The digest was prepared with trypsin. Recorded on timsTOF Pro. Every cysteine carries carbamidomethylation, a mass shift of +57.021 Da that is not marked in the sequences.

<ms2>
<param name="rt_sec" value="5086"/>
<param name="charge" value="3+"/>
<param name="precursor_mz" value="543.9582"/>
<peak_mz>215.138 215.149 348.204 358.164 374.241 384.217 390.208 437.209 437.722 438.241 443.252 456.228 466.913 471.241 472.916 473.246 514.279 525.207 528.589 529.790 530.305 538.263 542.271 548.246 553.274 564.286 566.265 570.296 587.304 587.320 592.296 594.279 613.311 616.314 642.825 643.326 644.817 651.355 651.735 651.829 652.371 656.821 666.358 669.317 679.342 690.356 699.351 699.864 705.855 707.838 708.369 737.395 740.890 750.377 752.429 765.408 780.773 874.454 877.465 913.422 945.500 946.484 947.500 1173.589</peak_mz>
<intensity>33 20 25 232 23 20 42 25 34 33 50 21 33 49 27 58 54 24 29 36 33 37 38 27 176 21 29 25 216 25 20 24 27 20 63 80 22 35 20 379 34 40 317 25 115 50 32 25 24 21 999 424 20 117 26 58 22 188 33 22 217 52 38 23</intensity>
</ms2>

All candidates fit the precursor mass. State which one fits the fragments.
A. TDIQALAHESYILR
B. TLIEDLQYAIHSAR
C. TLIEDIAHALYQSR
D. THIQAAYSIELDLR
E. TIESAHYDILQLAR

Best fit: C

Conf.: firm, 99%
Peak assignments: 390.21 is y3, 553.27 is y4, 666.36 is y5, 737.40 is y6, 874.45 is y7, 437.72 is y7^2, 945.50 is y8, 473.25 is y8^2, 529.79 is y9^2, 1173.59 is y10, 587.30 is y10^2, 651.83 is y11^2, 708.37 is y12^2, 215.14 is b2, 642.83 is y11-18^2, 699.35 is y12-18^2, 699.86 is y12-17^2, 438.24 is b8-18^2, 946.48 is b9-18, 530.31 is b10-18^2, 358.16 is int(IED), 643.33 is y11-18^2 iso1